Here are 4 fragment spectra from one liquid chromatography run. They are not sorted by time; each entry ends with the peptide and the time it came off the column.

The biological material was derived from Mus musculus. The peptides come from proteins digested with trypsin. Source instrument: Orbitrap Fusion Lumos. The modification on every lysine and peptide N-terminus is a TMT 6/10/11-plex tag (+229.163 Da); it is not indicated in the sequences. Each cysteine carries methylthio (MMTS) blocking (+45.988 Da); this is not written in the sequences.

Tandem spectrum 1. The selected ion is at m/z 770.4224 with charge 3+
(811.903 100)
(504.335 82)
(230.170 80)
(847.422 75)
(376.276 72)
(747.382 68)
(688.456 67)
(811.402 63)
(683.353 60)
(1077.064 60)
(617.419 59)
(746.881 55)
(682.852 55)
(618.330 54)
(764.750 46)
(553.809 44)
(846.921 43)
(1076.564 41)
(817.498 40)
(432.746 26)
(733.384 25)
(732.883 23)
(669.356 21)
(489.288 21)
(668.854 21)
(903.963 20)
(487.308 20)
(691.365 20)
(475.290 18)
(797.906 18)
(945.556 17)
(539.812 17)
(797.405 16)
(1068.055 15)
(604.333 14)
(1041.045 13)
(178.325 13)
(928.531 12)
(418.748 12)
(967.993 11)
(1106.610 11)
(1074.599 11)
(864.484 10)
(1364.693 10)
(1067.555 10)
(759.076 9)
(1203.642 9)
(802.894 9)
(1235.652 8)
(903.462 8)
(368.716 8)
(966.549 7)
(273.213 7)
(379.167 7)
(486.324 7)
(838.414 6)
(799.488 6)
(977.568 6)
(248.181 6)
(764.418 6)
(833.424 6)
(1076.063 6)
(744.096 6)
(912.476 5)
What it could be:
  CKQLEEEQQ(+0.98)ALQK - high
Peak identities:
(811.903 100) [b9^2 iso1]
(504.335 82) [y2]
(230.170 80) [cleaved tag]
(847.422 75) [b10^2 iso1]
(376.276 72) [y1]
(747.382 68) [b8^2 iso1]
(688.456 67) [y4]
(811.402 63) [b9^2]
(683.353 60) [b7^2 iso1]
(1077.064 60) [unassigned]
(617.419 59) [y3]
(746.881 55) [b8^2]
(682.852 55) [b7^2]
(618.330 54) [b6^2]
(764.750 46) [p-NH3^3]
(553.809 44) [b5^2]
(846.921 43) [b10^2]
(1076.564 41) [unassigned]
(817.498 40) [y5]
(432.746 26) [b3^2]
(733.384 25) [unassigned]
(732.883 23) [unassigned]
(669.356 21) [unassigned]
(489.288 21) [b4^2]
(668.854 21) [unassigned]
(903.963 20) [unassigned]
(487.308 20) [y2-NH3]
(691.365 20) [unassigned]
(475.290 18) [unassigned]
(797.906 18) [unassigned]
(945.556 17) [y6]
(539.812 17) [unassigned]
(797.405 16) [unassigned]
(1068.055 15) [unassigned]
(604.333 14) [unassigned]
(1041.045 13) [unassigned]
(178.325 13) [unassigned]
(928.531 12) [y6-NH3]
(418.748 12) [unassigned]
(967.993 11) [unassigned]
(1106.610 11) [b5]
(1074.599 11) [y7]
(864.484 10) [b3]
(1364.693 10) [b7]
(1067.555 10) [unassigned]
(759.076 9) [unassigned]
(1203.642 9) [y8]
(802.894 9) [b9-NH3^2]
(1235.652 8) [b6]
(903.462 8) [b11^2]
(368.716 8) [b2^2]
(966.549 7) [unassigned]
(273.213 7) [unassigned]
(379.167 7) [b1]
(486.324 7) [y2-H2O]
(838.414 6) [b10-NH3^2]
(799.488 6) [unassigned]
(977.568 6) [b4]
(248.181 6) [unassigned]
(764.418 6) [p-H2O^3]
(833.424 6) [unassigned]
(1076.063 6) [unassigned]
(744.096 6) [unassigned]
(912.476 5) [unassigned]
Retention time: 56.3 min

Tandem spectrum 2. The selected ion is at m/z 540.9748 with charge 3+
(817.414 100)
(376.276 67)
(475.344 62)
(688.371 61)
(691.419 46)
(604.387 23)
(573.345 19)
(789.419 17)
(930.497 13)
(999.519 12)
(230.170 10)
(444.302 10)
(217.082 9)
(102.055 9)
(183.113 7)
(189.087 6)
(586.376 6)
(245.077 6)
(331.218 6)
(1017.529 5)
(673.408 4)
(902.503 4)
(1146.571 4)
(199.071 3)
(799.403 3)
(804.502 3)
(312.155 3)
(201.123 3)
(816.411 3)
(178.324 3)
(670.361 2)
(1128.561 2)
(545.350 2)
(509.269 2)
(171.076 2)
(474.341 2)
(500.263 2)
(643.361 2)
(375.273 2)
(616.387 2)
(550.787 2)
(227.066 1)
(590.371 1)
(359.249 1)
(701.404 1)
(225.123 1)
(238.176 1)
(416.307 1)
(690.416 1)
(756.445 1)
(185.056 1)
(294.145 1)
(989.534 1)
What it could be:
  TLEDQ(+0.98)LSEVK - high
Peak identities:
(817.414 100) [b5]
(376.276 67) [y1]
(475.344 62) [y2]
(688.371 61) [b4]
(691.419 46) [y4]
(604.387 23) [y3]
(573.345 19) [b3]
(789.419 17) [a5]
(930.497 13) [b6]
(999.519 12) [b7-H2O]
(230.170 10) [cleaved tag]
(444.302 10) [b2]
(217.082 9) [internal SE]
(102.055 9) [imm. E]
(183.113 7) [internal LS-H2O]
(189.087 6) [internal SE-CO]
(586.376 6) [y3-H2O]
(245.077 6) [internal ED]
(331.218 6) [b1]
(1017.529 5) [b7]
(673.408 4) [y4-H2O]
(902.503 4) [a6]
(1146.571 4) [b8]
(199.071 3) [internal SE-H2O]
(799.403 3) [b5-H2O]
(804.502 3) [y5]
(312.155 3) [unassigned]
(201.123 3) [internal LS]
(816.411 3) [unassigned]
(178.324 3) [unassigned]
(670.361 2) [b4-H2O]
(1128.561 2) [b8-H2O]
(545.350 2) [a3]
(509.269 2) [unassigned]
(171.076 2) [unassigned]
(474.341 2) [unassigned]
(500.263 2) [unassigned]
(643.361 2) [unassigned]
(375.273 2) [unassigned]
(616.387 2) [unassigned]
(550.787 2) [unassigned]
(227.066 1) [internal ED-H2O]
(590.371 1) [unassigned]
(359.249 1) [y1-NH3]
(701.404 1) [unassigned]
(225.123 1) [unassigned]
(238.176 1) [y2^2]
(416.307 1) [a2]
(690.416 1) [unassigned]
(756.445 1) [unassigned]
(185.056 1) [unassigned]
(294.145 1) [unassigned]
(989.534 1) [a7]
Retention time: 61.3 min

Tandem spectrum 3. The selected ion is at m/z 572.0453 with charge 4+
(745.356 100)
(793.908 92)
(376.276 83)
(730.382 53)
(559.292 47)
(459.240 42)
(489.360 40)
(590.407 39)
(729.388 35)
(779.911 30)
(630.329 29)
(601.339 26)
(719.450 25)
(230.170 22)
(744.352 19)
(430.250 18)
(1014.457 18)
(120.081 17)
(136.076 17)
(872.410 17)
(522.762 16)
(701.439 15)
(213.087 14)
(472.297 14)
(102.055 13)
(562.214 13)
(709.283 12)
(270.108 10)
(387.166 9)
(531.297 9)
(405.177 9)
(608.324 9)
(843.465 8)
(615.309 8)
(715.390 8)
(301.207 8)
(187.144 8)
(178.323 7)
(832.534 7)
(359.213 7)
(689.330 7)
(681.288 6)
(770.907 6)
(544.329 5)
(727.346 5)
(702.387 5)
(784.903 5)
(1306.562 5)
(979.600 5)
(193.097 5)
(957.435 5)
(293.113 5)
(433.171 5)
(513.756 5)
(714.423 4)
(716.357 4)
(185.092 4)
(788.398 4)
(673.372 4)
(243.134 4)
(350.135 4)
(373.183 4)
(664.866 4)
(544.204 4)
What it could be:
  AEEADPDGYEFLETLK - high
Peak identities:
(745.356 100) [b5]
(793.908 92) [unassigned]
(376.276 83) [y1]
(730.382 53) [unassigned]
(559.292 47) [b3]
(459.240 42) [unassigned]
(489.360 40) [y2]
(590.407 39) [y3]
(729.388 35) [unassigned]
(779.911 30) [unassigned]
(630.329 29) [b4]
(601.339 26) [unassigned]
(719.450 25) [y4]
(230.170 22) [cleaved tag]
(744.352 19) [unassigned]
(430.250 18) [b2]
(1014.457 18) [b8]
(120.081 17) [imm. F]
(136.076 17) [imm. Y]
(872.410 17) [unassigned]
(522.762 16) [unassigned]
(701.439 15) [y4-H2O]
(213.087 14) [internal DP]
(472.297 14) [unassigned]
(102.055 13) [imm. E]
(562.214 13) [internal PDGYE]
(709.283 12) [internal PDGYEF]
(270.108 10) [internal PDG]
(387.166 9) [unassigned]
(531.297 9) [a3]
(405.177 9) [unassigned]
(608.324 9) [unassigned]
(843.465 8) [unassigned]
(615.309 8) [unassigned]
(715.390 8) [unassigned]
(301.207 8) [b1]
(187.144 8) [unassigned]
(178.323 7) [unassigned]
(832.534 7) [y5]
(359.213 7) [unassigned]
(689.330 7) [unassigned]
(681.288 6) [unassigned]
(770.907 6) [y11^2]
(544.329 5) [unassigned]
(727.346 5) [b5-H2O]
(702.387 5) [unassigned]
(784.903 5) [unassigned]
(1306.562 5) [b10]
(979.600 5) [y6]
(193.097 5) [unassigned]
(957.435 5) [b7]
(293.113 5) [internal YE]
(433.171 5) [internal PDGY]
(513.756 5) [unassigned]
(714.423 4) [unassigned]
(716.357 4) [unassigned]
(185.092 4) [internal DP-CO]
(788.398 4) [unassigned]
(673.372 4) [unassigned]
(243.134 4) [internal LE]
(350.135 4) [internal GYE]
(373.183 4) [unassigned]
(664.866 4) [y9^2]
(544.204 4) [unassigned]
Retention time: 72.2 min

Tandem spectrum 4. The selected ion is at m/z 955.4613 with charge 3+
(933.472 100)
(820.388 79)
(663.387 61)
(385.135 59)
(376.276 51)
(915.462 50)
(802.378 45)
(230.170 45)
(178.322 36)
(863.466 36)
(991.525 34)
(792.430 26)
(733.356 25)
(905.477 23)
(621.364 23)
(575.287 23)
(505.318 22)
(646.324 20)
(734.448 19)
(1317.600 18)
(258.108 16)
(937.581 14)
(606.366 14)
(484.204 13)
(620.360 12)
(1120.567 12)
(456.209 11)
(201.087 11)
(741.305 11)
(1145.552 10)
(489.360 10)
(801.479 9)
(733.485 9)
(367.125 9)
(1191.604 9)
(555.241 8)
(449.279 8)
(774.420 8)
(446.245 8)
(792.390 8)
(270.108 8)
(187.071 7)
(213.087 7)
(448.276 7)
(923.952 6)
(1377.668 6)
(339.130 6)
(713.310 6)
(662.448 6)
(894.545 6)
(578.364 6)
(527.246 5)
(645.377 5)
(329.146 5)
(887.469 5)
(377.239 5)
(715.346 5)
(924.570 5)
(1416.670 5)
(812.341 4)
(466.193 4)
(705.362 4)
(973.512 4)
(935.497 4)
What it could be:
  SEEASSLPN(+0.98)GDVAGEAEGAAEGTEK - fairly high
Peak identities:
(933.472 100) [b7]
(820.388 79) [b6]
(663.387 61) [y4]
(385.135 59) [internal PN(+0.98)GD]
(376.276 51) [y1]
(915.462 50) [b7-H2O]
(802.378 45) [b6-H2O]
(230.170 45) [cleaved tag]
(178.322 36) [unassigned]
(863.466 36) [y6]
(991.525 34) [y8]
(792.430 26) [y5]
(733.356 25) [b5]
(905.477 23) [a7]
(621.364 23) [unassigned]
(575.287 23) [b3]
(505.318 22) [y2]
(646.324 20) [b4]
(734.448 19) [unassigned]
(1317.600 18) [b11]
(258.108 16) [internal AGE]
(937.581 14) [unassigned]
(606.366 14) [y3]
(484.204 13) [internal PN(+0.98)GDV]
(620.360 12) [unassigned]
(1120.567 12) [y9]
(456.209 11) [unassigned]
(201.087 11) [internal EA]
(741.305 11) [unassigned]
(1145.552 10) [b9]
(489.360 10) [unassigned]
(801.479 9) [unassigned]
(733.485 9) [unassigned]
(367.125 9) [unassigned]
(1191.604 9) [y10]
(555.241 8) [internal PN(+0.98)GDVA]
(449.279 8) [unassigned]
(774.420 8) [y5-H2O]
(446.245 8) [b2]
(792.390 8) [a6]
(270.108 8) [internal PN(+0.98)G]
(187.071 7) [internal GE]
(213.087 7) [internal PN(+0.98)]
(448.276 7) [unassigned]
(923.952 6) [unassigned]
(1377.668 6) [y12]
(339.130 6) [unassigned]
(713.310 6) [unassigned]
(662.448 6) [unassigned]
(894.545 6) [unassigned]
(578.364 6) [unassigned]
(527.246 5) [unassigned]
(645.377 5) [y4-H2O]
(329.146 5) [internal AGEA]
(887.469 5) [unassigned]
(377.239 5) [unassigned]
(715.346 5) [b5-H2O]
(924.570 5) [unassigned]
(1416.670 5) [b12]
(812.341 4) [unassigned]
(466.193 4) [unassigned]
(705.362 4) [a5]
(973.512 4) [y8-H2O]
(935.497 4) [unassigned]
Retention time: 50.5 min